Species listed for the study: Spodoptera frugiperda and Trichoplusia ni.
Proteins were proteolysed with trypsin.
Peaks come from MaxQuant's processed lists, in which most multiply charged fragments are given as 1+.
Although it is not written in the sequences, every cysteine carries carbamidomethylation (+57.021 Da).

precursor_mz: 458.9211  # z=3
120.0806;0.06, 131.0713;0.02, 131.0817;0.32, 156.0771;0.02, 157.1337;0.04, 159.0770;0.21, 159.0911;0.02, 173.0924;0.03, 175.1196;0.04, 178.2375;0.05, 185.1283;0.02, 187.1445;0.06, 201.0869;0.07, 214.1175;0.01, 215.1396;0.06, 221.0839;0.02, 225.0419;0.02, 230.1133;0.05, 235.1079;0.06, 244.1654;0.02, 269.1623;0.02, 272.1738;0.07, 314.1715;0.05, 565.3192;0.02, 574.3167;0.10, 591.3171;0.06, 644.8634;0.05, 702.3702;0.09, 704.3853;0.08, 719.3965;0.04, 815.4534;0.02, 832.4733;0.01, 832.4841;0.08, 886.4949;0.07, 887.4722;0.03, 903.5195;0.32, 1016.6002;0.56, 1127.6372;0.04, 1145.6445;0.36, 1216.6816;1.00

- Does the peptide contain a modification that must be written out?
  No reportable modification.

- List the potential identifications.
  1. SAAEIALQYRPR, almost certain

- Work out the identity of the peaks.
  131.0817  a2
157.1337  int(IA-CO)
159.0770  b2
173.0924  int(AE-CO)
175.1196  y1
185.1283  int(IA)
201.0869  int(AE)
230.1133  b3
272.1738  y2
314.1715  int(AEI)
574.3167  y4-NH3
702.3702  y5-NH3
719.3965  y5
815.4534  y6-NH3
832.4841  y6
886.4949  y7-NH3
903.5195  y7
1016.6002  y8
1127.6372  y9-H2O
1145.6445  y9
1216.6816  y10

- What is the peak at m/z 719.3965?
  m/z 719.3965 is identified as y5, representing the last 5 residues (QYRPR), charge 1+.

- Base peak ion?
  Ion: y10. m/z: 1216.6816. Corresponds to the last 10 residues (AEIALQYRPR), charge 1+.